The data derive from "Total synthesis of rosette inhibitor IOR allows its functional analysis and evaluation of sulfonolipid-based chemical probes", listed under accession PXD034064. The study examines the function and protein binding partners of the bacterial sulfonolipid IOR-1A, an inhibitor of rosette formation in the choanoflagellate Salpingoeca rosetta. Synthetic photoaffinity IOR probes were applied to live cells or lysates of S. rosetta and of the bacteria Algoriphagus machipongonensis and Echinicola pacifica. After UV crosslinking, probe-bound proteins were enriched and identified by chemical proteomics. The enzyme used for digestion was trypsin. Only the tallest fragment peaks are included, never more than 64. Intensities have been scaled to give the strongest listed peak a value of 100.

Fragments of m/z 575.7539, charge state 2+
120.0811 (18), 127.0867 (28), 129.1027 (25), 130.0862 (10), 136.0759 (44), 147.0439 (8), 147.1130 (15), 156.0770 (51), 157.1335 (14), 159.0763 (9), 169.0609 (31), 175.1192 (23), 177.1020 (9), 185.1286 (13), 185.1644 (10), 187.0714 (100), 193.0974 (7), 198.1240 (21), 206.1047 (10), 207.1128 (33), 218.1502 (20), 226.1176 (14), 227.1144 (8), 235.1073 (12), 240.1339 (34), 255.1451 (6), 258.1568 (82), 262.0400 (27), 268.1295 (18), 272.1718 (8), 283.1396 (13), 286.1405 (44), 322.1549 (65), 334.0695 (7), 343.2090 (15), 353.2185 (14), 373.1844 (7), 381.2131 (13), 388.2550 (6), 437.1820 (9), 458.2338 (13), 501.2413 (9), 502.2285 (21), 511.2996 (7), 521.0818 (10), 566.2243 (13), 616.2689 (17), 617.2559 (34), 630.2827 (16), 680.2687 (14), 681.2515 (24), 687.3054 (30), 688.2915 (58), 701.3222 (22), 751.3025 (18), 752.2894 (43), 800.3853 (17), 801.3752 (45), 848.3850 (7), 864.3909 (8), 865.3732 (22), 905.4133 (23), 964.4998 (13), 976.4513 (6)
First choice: EGVLADEN[Deamidated]M[Oxidation]R
Chance of being right: 99%
Explained intensity: 47%
Cleavages seen: 8 of 9
Measured neutral mass: 1149.493 Da
Order not shown by the fragments: E1-G2
Peak annotations: 187.07 -> b2 | 258.16 -> y2-CH4SO | 322.15 -> y2 | 688.29 -> y6-CH4SO | 801.38 -> y7-CH4SO | 286.14 -> b3 | 752.29 -> y6 | 617.26 -> y5-CH4SO | 169.06 -> b2-H2O | 681.25 -> y5 | 175.12 -> y1 | 865.37 -> y7 | 502.23 -> y9-H2O(2+) | 268.13 -> b3-H2O | 381.21 -> b4-H2O | 566.22 -> y4 | 159.08 -> a2 | 437.18 -> y3 | 373.18 -> y3-CH4SO